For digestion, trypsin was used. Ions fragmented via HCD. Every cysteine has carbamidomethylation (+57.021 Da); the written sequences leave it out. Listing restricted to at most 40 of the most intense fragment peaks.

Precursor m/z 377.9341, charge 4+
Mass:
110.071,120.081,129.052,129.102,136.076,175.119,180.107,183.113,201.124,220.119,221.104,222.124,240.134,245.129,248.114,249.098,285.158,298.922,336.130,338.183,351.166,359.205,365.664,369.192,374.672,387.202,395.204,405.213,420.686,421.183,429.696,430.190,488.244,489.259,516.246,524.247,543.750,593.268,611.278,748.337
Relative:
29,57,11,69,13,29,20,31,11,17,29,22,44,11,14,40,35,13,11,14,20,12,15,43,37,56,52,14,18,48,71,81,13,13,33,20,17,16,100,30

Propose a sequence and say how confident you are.
EKFEVQHSEGYR, 0.99

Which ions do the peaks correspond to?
[(110.071, "immonium H"), (120.081, "immonium F"), (136.076, "immonium Y"), (175.119, "y1"), (240.134, "b2-H2O"), (338.183, "y2"), (365.664, "y6-H2O(2+)"), (374.672, "y6(2+)"), (387.202, "b3-H2O"), (395.204, "y3"), (405.213, "b3"), (429.696, "y7-H2O(2+)"), (430.190, "y7-NH3(2+)"), (516.246, "b4-H2O"), (524.247, "y4"), (543.750, "y9-H2O(2+)"), (593.268, "y5-H2O"), (611.278, "y5"), (748.337, "y6")]

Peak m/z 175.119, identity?
m/z: 175.119 | Ion: y1 | Description: the last residue (R), charge 1+